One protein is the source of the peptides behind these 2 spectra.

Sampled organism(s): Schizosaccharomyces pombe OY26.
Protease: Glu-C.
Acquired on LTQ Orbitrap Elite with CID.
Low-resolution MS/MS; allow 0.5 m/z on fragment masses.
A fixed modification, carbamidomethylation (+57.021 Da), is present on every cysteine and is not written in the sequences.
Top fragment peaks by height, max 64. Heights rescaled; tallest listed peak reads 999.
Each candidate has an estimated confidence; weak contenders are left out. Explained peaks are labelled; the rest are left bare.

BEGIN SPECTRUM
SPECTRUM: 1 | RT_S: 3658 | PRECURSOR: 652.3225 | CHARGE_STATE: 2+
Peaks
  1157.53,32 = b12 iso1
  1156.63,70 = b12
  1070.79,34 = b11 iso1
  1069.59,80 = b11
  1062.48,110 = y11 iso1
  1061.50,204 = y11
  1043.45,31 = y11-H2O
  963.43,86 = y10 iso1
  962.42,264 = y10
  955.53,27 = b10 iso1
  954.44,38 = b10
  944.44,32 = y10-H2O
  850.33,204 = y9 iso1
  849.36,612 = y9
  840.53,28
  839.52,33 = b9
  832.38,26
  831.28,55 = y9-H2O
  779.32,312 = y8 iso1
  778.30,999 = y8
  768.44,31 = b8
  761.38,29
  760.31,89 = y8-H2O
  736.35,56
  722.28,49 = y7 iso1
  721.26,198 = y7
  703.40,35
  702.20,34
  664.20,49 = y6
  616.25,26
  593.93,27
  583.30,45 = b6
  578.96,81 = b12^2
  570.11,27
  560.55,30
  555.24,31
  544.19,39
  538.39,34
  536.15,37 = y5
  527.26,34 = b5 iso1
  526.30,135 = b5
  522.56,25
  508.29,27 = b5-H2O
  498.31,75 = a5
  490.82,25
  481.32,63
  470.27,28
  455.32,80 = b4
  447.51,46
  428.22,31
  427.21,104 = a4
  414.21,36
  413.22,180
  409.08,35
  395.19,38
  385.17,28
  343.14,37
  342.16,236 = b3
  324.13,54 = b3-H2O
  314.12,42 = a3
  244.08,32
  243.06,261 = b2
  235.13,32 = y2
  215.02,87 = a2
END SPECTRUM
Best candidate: IEVLAGGKADDSE - 0.99

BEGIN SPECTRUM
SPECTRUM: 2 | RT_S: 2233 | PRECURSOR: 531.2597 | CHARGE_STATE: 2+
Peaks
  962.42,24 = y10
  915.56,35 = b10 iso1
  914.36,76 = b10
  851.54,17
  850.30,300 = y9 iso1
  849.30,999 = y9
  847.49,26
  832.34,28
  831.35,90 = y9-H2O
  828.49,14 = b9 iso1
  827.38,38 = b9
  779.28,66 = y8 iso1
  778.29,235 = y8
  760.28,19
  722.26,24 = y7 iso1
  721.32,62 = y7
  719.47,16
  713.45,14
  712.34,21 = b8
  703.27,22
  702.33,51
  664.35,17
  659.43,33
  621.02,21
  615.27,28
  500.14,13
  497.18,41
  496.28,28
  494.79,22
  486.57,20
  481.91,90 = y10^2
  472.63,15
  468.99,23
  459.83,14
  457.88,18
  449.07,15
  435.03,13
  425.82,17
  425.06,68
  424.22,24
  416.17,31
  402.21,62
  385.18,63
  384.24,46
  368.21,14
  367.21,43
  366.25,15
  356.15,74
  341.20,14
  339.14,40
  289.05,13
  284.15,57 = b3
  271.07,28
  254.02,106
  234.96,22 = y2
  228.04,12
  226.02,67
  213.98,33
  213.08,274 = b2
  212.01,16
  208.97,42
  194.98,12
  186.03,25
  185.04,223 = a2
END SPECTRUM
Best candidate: VLAGGKADDSE - 0.99

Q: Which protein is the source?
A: Probable delta-1-pyrroline-5-carboxylate dehydrogenase (SPBC24C6.04, O74766).

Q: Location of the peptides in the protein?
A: IEVLAGGKADDSE (398-410), VLAGGKADDSE (400-410).

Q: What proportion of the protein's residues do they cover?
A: 2% of the sequence (13 out of 548 residues).